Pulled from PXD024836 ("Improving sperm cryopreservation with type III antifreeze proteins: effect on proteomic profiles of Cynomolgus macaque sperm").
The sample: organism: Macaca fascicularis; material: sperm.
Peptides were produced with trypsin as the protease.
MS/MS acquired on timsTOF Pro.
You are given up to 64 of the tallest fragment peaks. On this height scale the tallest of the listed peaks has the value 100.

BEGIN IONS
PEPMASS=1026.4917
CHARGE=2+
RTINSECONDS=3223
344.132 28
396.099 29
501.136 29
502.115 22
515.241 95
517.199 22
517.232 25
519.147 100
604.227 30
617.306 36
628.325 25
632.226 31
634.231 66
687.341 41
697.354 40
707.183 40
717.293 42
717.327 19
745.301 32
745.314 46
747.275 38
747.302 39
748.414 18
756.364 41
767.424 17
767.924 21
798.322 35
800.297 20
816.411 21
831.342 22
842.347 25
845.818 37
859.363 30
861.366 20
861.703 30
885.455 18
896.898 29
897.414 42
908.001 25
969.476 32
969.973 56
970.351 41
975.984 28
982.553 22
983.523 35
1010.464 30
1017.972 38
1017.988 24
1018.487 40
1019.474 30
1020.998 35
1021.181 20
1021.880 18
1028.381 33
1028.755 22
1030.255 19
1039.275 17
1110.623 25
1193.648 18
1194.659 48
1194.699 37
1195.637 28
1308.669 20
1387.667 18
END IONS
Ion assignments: y4 at 515.241, y5 +I at 628.325, y9 at 982.553, y11 +PN at 1193.648, b4 at 519.147, b6 +LL at 745.314, b7 +N at 859.363, b4-H2O at 501.136, a6 at 717.327, p-NH3²⁺ at 1017.988, p-NH3²⁺ iso1 at 1018.487
Best candidate: DC(+57.02)QDLLNPNLLAGIHC(+57.02)AK
Confidence: 85%
Alternative assignments: something else, 15%
Modifications: carbamidomethylation on C2 and carbamidomethylation on C16; Elemental formula: C86H142N26O28S2; Calculated mass: 2050.9928 Da; Precursor error: -11.7 ppm; Share of listed intensity explained: 22%; Precursor neutral mass: 2050.969 Da